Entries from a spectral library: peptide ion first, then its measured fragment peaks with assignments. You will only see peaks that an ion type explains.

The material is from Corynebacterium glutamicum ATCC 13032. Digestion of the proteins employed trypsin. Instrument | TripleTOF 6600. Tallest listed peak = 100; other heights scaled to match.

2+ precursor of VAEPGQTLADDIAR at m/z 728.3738
246.158 15 y2+
359.242 45 y3+
387.210 11 y7++
474.268 50 y4+
564.289 14 b6-H2O+
589.289 30 y5+
773.416 85 y7+
874.469 100 y8+
1059.546 50 y10+
1156.581 80 y11+
Confidence: high

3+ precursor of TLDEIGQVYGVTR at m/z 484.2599
101.072 33 immonium Q
136.077 75 immonium Y
158.093 38 y1-NH3+
175.121 46 y1+
187.145 58 a2+
215.137 55 b2+
259.143 31 y2-NH3+
330.166 21 b3+
415.226 20 y4-NH3+
432.254 100 y4+
459.206 20 b4+
595.320 87 y5+
694.398 33 y6+
Confidence: fairly high

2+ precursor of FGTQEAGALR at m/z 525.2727
120.081 100 immonium F
158.093 10 y1-NH3+
175.120 34 y1+
200.105 12 internal-AGA
271.180 11 y2-NH3+
416.262 18 y4+
487.303 53 y5+
599.324 11 y6-NH3+
616.338 36 y6+
727.369 21 y7-NH3+
744.396 21 y7+
884.474 8 y9-H2O+
902.472 19 y9+
Confidence: high